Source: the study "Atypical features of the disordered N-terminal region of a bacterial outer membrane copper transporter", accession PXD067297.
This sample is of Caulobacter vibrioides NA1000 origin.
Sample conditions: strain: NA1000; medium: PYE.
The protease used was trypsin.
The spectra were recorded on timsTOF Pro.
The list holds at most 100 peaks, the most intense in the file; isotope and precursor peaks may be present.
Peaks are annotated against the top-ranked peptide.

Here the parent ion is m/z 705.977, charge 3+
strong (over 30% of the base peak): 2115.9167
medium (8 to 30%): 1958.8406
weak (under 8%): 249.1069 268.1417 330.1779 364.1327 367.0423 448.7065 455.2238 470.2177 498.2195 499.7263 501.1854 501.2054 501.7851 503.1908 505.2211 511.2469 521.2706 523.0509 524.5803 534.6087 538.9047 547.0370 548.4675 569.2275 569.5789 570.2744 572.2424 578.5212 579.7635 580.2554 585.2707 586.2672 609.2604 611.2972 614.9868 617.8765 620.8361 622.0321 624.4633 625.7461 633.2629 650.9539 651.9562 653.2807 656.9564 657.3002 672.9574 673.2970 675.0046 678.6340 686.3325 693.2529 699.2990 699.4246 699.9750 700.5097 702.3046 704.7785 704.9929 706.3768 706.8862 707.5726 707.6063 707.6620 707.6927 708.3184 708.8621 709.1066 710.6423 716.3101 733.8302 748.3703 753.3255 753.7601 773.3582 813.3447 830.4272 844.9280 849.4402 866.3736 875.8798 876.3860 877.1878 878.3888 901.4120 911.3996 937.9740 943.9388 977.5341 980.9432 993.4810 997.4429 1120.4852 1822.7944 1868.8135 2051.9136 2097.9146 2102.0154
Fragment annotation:
249.11	y_2
364.13	y_3
501.19	y_4
572.24	y_5
1120.49	y_10
580.26	b_10++
716.31	b_13++
470.22	y_9-H2O++
866.37	y_15-H2O++
268.14	a_3
699.98	precursor-H2O+++
2115.92	precursor
Peptide candidates:
  TGHAM[Oxidation]LHTMYGQSLAHDTE - very weak
  TGHAMLHTM[Oxidation]YGQSLAHDTE - very weak
Too few site-determining ions to place the modification firmly.
Precursor neutral mass: 2114.909 Da